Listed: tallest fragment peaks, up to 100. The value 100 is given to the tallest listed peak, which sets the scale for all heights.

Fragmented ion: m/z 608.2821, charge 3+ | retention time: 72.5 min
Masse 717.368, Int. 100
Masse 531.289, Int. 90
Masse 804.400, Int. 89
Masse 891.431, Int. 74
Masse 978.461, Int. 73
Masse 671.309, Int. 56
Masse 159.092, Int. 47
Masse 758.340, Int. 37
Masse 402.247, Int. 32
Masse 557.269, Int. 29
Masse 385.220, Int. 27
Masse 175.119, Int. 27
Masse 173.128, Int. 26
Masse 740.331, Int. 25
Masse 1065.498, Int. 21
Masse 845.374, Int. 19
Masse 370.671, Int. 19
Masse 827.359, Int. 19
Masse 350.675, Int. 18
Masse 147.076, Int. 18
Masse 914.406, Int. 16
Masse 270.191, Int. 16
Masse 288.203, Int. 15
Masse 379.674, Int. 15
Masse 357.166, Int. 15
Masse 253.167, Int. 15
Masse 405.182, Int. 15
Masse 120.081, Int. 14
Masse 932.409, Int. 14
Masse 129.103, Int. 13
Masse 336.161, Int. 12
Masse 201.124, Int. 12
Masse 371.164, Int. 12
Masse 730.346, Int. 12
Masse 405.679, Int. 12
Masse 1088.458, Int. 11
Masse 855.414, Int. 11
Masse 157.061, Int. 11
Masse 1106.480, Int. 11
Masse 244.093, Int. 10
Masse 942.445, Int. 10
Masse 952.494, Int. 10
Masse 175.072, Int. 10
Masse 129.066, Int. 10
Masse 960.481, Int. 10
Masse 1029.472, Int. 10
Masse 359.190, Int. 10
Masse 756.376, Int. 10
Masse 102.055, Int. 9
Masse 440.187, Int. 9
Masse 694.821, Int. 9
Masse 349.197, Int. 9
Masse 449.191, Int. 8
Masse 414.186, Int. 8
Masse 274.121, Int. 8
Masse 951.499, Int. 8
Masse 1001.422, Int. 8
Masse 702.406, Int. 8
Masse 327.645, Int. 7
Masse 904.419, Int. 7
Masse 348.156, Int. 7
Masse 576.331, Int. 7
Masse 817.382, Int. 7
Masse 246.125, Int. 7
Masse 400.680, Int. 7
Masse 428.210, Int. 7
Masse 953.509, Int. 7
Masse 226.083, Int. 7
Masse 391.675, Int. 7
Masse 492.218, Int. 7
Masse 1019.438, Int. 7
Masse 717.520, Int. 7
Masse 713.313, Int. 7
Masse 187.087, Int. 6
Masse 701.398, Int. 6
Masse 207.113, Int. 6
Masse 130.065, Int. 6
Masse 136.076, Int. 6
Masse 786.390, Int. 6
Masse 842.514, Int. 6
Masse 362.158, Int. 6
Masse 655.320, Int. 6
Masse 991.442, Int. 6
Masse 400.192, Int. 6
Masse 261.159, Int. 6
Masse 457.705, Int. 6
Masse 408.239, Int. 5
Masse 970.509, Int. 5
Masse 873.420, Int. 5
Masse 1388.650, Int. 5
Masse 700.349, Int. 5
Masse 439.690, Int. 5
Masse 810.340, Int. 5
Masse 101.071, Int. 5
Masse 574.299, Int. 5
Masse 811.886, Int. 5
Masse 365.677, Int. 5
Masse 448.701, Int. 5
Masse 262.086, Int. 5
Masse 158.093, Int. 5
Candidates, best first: {"IRN[Deamidated]GDNSSSSSWENIR": "90%"}
Intensity explained: 73%; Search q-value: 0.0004; Protein's organism: Saccharomyces cerevisiae
Matched peaks: 102.06 (E immonium), 147.08 (int SS-CO), 157.06 (int SS-H2O), 158.09 (y1-NH3), 159.09 (W immonium), 175.07 (int SS), 175.12 (y1), 226.08 (int EN-H2O), 244.09 (int EN), 246.13 (int SW-CO), 253.17 (b2-NH3), 270.19 (b2), 274.12 (int SW), 288.20 (y2), 327.65 (b6-NH3²⁺), 336.16 (b6²⁺), 350.68 (y5-NH3²⁺), 359.19 (y5²⁺), 370.67 (b7-H2O²⁺), 371.16 (b7-NH3²⁺), 379.67 (b7²⁺), 385.22 (b3), 402.25 (y3), 414.19 (b8-H2O²⁺), 457.71 (b9-H2O²⁺), 531.29 (y4), 557.27 (b5), 671.31 (b6), 700.35 (y5-NH3), 717.37 (y5), 730.35 (a7), 740.33 (b7-H2O), 758.34 (b7), 786.39 (y6-H2O), 804.40 (y6), 817.38 (a8), 827.36 (b8-H2O), 845.37 (b8), 873.42 (y7-H2O), 891.43 (y7), 914.41 (b9-H2O), 932.41 (b9), 978.46 (y8), 991.44 (a10), 1001.42 (b10-H2O), 1019.44 (b10), 1065.50 (y9), 1088.46 (b11-H2O), 1106.48 (b11)

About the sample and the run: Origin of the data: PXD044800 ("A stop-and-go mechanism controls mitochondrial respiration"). organism=Saccharomyces cerevisiae. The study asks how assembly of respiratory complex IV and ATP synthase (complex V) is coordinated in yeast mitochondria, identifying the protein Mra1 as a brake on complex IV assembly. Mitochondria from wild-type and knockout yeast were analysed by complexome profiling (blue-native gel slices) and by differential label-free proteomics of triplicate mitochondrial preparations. Experimental condition: material: mitochondria. Enzyme used for proteolysis: trypsin. Spectra were acquired on Orbitrap Exploris 480.